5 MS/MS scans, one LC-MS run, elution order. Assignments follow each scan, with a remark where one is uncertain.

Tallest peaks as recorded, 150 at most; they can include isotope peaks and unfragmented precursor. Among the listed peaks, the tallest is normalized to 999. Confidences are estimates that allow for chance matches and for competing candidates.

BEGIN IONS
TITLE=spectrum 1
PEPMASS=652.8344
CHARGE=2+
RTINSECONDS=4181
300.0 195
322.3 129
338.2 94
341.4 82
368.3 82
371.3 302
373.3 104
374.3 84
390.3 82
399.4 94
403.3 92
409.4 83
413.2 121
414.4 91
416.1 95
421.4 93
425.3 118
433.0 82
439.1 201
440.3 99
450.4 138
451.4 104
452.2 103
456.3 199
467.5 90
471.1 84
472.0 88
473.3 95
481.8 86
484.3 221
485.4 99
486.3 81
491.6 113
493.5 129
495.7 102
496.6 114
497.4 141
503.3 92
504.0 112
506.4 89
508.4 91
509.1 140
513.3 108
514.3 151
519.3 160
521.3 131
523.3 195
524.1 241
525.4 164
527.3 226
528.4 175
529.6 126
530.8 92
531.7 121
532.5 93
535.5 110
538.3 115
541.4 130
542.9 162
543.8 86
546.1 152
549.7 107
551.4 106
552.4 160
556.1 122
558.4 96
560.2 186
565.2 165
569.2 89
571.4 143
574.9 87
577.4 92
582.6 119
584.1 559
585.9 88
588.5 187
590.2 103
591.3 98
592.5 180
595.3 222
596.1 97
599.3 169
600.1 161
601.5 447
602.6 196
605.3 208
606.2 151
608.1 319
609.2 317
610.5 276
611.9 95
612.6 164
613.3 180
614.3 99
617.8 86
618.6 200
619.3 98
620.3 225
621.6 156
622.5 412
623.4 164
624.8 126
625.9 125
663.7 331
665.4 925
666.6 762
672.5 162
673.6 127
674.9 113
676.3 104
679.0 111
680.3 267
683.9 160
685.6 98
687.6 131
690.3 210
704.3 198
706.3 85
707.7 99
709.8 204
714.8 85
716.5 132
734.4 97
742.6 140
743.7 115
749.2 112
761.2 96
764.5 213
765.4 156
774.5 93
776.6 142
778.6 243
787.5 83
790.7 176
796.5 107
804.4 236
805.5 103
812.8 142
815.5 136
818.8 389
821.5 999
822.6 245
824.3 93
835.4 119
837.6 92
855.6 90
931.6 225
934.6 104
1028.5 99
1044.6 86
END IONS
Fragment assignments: y2 (322.3) | b4 (371.3) | a5 (456.3) | b5 (484.3) | b6-18 (523.3) | b6 (541.4) | b7-18 (622.5) | b7-18 isotope (623.4) | y5 (665.4) | y6 (764.5) | y7 (821.5) | y7 isotope (822.6) | y8 (934.6)
Peptide: ALDALGVGDK(carb)M(ox)R 0.90
Modified residues: carbamylation on K10 and oxidation on M11
Calculated mass: 1303.6554 Da

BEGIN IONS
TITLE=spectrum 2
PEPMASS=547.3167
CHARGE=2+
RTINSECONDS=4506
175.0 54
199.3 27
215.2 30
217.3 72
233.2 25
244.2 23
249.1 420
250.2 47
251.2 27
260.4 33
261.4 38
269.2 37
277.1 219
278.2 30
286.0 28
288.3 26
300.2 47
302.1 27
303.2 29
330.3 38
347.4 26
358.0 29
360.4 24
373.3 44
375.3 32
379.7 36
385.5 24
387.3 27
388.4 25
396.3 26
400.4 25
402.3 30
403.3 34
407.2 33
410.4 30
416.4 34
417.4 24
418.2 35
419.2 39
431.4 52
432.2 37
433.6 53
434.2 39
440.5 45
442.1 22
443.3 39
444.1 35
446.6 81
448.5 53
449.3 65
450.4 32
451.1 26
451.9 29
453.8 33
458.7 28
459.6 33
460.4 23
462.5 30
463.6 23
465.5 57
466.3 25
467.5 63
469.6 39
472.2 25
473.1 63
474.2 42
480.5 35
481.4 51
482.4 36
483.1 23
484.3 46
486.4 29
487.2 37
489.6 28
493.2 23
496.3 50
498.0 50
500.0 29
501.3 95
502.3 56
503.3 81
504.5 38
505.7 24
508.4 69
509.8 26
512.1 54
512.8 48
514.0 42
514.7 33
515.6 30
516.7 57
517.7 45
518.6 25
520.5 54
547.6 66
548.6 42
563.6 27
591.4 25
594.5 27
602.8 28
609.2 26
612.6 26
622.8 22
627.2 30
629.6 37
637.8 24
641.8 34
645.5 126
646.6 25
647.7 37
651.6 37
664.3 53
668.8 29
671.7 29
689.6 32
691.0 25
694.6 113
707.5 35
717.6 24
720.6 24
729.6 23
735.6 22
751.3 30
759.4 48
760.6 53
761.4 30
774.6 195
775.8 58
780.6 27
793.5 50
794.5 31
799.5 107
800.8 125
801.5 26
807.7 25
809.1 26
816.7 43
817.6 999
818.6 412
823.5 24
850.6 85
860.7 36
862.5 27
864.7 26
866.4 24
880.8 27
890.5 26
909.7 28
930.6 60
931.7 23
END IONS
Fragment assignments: a2 (249.1) | b2 (277.1) | b4 (449.3) | y6 (645.5) | y6 isotope (646.6) | y8-18 (799.5) | y8 (817.6) | y8 isotope (818.6)
Peptide: YLGDLGKTVK 0.40; else YLGDTLK(carb)LK 0.10

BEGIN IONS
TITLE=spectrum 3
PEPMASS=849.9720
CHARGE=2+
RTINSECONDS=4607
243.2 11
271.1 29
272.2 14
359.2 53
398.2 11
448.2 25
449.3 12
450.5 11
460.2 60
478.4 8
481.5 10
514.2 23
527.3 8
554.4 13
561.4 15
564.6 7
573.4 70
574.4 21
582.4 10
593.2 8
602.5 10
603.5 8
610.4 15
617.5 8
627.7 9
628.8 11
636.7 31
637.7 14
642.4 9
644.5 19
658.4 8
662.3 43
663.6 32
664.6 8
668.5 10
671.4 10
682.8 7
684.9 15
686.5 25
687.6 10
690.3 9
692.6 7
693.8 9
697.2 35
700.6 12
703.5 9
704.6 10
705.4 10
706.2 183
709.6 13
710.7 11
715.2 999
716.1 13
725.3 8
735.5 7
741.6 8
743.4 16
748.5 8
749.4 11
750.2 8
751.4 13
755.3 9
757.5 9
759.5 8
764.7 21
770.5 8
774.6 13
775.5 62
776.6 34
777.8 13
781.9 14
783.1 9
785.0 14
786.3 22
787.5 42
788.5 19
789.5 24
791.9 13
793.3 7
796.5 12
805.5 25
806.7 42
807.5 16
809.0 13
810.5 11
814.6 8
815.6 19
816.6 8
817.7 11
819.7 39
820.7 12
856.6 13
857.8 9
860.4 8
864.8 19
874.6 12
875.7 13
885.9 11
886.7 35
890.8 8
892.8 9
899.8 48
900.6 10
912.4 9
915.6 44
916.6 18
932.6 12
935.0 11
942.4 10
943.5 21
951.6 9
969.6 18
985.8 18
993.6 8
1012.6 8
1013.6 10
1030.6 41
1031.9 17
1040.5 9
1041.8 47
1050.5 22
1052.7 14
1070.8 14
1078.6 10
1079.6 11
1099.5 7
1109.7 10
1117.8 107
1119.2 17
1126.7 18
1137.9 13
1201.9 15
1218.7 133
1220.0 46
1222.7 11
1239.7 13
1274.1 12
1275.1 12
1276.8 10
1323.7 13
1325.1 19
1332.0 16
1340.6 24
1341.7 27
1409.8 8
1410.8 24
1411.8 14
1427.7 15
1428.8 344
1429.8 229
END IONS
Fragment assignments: b2 (271.1) | y3 (359.2) | y4 (460.2) | y5 (573.4) | y5 isotope (574.4) | y6 (686.5) | y6 isotope (687.6) | y13-18^2 or b13-17^2 (706.2) | y13^2 (715.2) | y7 (787.5) | y7 isotope (788.5) | y8 (915.6) | y8 isotope (916.6) | y9 (1030.6) | y10 (1117.8) | y11 (1218.7) | b12 (1340.6) | y13 (1428.8) | y13 isotope (1429.8)
Peptide: K(carb)VPLTSDQTLLTSPR 0.75; else (carb)-KVPLTSDQTLLTSPR 0.15

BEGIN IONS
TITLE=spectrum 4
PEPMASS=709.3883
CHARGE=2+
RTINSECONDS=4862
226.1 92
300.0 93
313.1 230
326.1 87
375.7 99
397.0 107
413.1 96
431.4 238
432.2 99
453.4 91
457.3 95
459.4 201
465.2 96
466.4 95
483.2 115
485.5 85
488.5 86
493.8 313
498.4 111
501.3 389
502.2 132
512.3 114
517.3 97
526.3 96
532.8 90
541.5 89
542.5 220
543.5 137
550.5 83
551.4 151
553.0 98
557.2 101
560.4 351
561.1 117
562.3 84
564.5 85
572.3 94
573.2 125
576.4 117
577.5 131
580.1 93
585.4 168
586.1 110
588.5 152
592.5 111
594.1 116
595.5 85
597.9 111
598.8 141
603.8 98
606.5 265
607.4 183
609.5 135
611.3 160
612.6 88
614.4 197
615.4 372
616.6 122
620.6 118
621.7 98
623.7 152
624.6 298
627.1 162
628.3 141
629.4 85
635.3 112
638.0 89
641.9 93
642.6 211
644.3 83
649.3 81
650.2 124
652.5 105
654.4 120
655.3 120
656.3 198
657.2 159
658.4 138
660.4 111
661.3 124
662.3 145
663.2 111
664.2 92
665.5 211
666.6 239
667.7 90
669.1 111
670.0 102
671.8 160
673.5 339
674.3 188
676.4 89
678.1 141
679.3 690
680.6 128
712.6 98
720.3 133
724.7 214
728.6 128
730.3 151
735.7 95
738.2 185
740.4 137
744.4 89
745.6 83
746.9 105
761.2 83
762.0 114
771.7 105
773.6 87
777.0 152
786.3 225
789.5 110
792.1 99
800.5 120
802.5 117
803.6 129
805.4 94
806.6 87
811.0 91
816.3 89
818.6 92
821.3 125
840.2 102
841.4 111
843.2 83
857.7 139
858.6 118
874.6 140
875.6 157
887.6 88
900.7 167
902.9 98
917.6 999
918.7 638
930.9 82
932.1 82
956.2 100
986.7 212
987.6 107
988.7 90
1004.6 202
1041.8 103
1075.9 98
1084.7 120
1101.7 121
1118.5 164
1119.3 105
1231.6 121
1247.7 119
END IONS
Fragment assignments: y3 (431.4) | b5 (501.3) | b5 isotope (502.2) | y4 (560.4) | y10-18^2 (615.4) | y5 (673.5) | b8-17 (841.4) | y7 (917.6) | y7 isotope (918.7) | y8 (1004.6) | y10 (1247.7)
Peptide: AVENSPFLEK(carb)LK 0.70; else AVENSPFLEKLK(carb) 0.20

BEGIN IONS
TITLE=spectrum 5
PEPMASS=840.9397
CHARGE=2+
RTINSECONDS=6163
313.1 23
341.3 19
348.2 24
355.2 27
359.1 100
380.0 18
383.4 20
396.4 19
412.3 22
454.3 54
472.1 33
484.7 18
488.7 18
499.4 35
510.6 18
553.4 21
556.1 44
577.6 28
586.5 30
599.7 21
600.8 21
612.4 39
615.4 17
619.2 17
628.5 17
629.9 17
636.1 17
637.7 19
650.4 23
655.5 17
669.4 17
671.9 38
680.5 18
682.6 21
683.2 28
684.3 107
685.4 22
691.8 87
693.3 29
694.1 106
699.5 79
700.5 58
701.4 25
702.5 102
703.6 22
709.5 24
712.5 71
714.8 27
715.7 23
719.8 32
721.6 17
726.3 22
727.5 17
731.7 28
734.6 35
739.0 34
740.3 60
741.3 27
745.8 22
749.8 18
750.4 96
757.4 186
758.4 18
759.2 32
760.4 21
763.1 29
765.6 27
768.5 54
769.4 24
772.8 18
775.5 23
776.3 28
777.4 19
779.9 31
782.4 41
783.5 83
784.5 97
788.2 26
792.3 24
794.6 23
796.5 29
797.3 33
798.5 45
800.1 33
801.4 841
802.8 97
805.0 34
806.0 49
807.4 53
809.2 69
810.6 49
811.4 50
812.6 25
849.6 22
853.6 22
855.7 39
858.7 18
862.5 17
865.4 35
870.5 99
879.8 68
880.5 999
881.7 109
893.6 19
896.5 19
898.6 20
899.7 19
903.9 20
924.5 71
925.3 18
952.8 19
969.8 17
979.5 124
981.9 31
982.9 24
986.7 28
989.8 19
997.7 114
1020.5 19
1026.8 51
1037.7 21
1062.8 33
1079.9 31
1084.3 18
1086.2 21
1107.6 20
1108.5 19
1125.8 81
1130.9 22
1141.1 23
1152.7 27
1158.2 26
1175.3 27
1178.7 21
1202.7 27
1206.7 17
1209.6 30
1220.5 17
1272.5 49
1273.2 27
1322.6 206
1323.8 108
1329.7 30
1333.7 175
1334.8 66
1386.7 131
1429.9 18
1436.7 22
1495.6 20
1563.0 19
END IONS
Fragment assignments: b3 (348.2) | y6 or b6-18 (684.3) | b6 (702.5) | b6 isotope (703.6) | y7 (783.5) | b7-17 (784.5) | b7 (801.4) | a8 (870.5) | y8 (880.5) | y8 isotope (881.7) | b8 (898.6) | y9 (979.5) | b9 (997.7) | b10 (1125.8) | b12 (1329.7) | y12 (1333.7) | y12 isotope (1334.8) | b13 (1386.7)
Peptide: YIAPEQVPVQFGGLY 0.99
Modified residues: none
Calculated mass: 1679.8559 Da

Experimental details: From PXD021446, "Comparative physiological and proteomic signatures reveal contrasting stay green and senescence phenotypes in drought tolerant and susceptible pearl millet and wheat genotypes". Organisms in this study: Triticum aestivum and [Pennisetum] glaucum subsp. monodii. Conditions of this sample: extract: total protein, SDS-PAGE pre-fractionated, in-gel tryptic digest. The digest was prepared with trypsin. Acquisition: CID on LTQ Orbitrap Elite. Fragment masses are of low resolution, good to about 0.5 m/z.